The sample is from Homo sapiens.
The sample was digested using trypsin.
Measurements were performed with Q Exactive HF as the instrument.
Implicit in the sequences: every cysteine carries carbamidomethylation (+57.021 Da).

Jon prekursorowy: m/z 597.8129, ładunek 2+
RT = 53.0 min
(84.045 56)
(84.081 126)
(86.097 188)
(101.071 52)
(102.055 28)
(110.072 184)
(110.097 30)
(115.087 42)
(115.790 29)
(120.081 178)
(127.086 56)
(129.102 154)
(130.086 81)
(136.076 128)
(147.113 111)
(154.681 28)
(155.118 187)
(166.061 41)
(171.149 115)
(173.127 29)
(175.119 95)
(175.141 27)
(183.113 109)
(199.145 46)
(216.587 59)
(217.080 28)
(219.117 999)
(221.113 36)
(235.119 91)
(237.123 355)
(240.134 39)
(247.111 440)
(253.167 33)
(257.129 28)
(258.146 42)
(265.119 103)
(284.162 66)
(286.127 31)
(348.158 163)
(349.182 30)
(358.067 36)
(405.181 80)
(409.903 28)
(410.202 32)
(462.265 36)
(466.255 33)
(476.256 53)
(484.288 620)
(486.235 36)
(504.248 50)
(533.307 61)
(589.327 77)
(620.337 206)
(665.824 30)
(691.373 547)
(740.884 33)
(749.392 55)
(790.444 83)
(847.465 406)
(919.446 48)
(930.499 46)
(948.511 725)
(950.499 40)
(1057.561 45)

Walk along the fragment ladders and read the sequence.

The precursor ion (m/z 597.8129, charge 2+) has a neutral mass of 1193.611 Da.

y ladder as read from the C-terminus, with water plus a proton (19.018) as the base:
y1 175.119: +156.101 = R
y3 349.182: +174.063 = possibly S + S
y4 462.265: +113.083 = L/I
y5 533.307: +71.042 = A
y6 620.337: +87.030 = S
y7 691.373: +71.036 = A
y8 790.444: +99.071 = V
y9 847.465: +57.021 = G
y10 948.511: +101.046 = T
Delta (MH+ - last y): 246.11 = perhaps M(+15.99) + V (order unknown)

Here is the b series, read from the N-terminus and starting from a proton (1.007):
b2 247.111: +246.104 = perhaps M(+15.99) + V (order unknown)
b3 348.158: +101.047 = T
b4 405.181: +57.023 = G
b5 504.248: +99.067 = V

Putting the steps together: <gap 246.104>TGVASAL<gap 174.063>R. This is not a full sequence. Read L as L or I.

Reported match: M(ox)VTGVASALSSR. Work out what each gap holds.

M(ox)V weighs 246.104, for the gap of 246.104.
SS weighs 174.064, for the gap of 174.063.
Its calculated mass is 1193.607 Da, and the precursor gives 1193.611.

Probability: 99%
Peak annotations:
immonium L/I 86.10
y1 175.12
b2-CH4SO 183.11
a2 219.12
int VTG-H2O 240.13
b2 247.11
int VTG 258.15
b3-CH4SO 284.16
b3 348.16
y3 349.18
b4 405.18
y4 462.27
a5 476.26
b5-H2O 486.24
b5 504.25
y5 533.31
y6 620.34
y7 691.37
y8 790.44
y9 847.47
y10-H2O 930.50
y10 948.51